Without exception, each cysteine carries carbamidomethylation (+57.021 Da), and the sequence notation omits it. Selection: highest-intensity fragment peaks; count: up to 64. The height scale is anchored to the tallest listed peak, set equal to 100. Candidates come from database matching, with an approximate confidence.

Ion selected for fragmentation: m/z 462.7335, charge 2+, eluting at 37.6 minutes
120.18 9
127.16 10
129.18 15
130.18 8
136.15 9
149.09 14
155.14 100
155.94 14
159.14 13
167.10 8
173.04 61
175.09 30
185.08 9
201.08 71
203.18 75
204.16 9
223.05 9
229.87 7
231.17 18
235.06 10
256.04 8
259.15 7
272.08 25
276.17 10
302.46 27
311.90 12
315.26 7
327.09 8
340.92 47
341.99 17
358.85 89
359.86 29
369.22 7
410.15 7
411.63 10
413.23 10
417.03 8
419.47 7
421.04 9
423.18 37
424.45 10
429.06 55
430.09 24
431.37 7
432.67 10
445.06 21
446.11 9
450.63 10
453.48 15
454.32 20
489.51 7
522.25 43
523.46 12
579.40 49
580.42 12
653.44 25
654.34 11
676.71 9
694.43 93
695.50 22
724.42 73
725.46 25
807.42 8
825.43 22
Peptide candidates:
* AEAMVFTR 99%
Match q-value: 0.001
Stretches of unproven order: A1-E2
Identified fragments:
120.18 9 imm. F
127.16 10 none
129.18 15 none
130.18 8 none
136.15 9 none
149.09 14 none
155.14 100 none
155.94 14 none
159.14 13 none
167.10 8 none
173.04 61 a2
175.09 30 y1
185.08 9 none
201.08 71 b2
203.18 75 none
204.16 9 none
223.05 9 none
229.87 7 none
231.17 18 none
235.06 10 none
256.04 8 none
259.15 7 y2-17
272.08 25 b3
276.17 10 y2
302.46 27 none
311.90 12 none
315.26 7 none
327.09 8 y5^2
340.92 47 none
341.99 17 none
358.85 89 none
359.86 29 none
369.22 7 none
410.15 7 none
411.63 10 none
413.23 10 none
417.03 8 none
419.47 7 none
421.04 9 none
423.18 37 y3
424.45 10 none
429.06 55 none
430.09 24 none
431.37 7 none
432.67 10 none
445.06 21 none
446.11 9 none
450.63 10 none
453.48 15 none
454.32 20 none
489.51 7 none
522.25 43 y4
523.46 12 none
579.40 49 none
580.42 12 none
653.44 25 y5
654.34 11 y5 13C
676.71 9 none
694.43 93 none
695.50 22 none
724.42 73 y6
725.46 25 y6 13C
807.42 8 none
825.43 22 none

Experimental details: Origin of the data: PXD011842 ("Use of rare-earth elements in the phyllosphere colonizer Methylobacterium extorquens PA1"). Derived from Methylorubrum extorquens PA1. Digestion protease: trypsin. Instrument = Orbitrap Fusion; fragmentation = HCD. Fragments were measured at unit resolution, so match them within 0.5 m/z.